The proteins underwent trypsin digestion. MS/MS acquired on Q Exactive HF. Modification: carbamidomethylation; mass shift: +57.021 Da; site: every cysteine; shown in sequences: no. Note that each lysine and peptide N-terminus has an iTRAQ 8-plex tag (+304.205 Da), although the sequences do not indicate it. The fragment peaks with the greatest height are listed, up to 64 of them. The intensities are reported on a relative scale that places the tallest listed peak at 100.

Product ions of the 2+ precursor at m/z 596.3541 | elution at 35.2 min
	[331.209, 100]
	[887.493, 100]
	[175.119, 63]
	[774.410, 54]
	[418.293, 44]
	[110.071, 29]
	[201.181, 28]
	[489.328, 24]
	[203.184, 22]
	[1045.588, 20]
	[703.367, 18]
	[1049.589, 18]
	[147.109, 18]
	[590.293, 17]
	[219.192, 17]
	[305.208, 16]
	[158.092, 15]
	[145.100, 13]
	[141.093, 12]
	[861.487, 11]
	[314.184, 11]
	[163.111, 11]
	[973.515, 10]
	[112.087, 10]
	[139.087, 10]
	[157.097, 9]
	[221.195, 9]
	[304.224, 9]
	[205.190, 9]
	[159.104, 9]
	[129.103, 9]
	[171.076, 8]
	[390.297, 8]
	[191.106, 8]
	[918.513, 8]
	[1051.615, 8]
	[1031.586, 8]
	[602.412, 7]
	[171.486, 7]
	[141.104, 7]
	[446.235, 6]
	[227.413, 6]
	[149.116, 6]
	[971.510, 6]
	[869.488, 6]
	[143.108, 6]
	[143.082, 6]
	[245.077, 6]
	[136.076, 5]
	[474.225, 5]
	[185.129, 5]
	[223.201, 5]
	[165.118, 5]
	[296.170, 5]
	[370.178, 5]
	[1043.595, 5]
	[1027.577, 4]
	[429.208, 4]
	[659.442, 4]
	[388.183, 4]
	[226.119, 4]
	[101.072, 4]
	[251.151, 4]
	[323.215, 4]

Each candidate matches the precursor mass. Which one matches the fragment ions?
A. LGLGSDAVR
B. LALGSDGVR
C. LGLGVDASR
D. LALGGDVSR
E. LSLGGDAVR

Option B. In terms of matched b and y ions, the counts are 4 for A, 12 for B, 3 for C, 8 for D and 4 for E.

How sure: 0.99
Peak annotations: [(112.087, "R-NH3 immonium"), (129.103, "GV-CO internal"), (157.097, "GV internal"), (158.092, "y1-NH3"), (175.119, "y1"), (185.129, "AL internal"), (314.184, "y3-NH3"), (331.209, "y3"), (390.297, "a1"), (418.293, "b1"), (429.208, "y4-NH3"), (446.235, "y4"), (489.328, "b2"), (590.293, "y6"), (602.412, "b3"), (659.442, "b4"), (703.367, "y7"), (774.410, "y8"), (861.487, "b6"), (918.513, "b7")]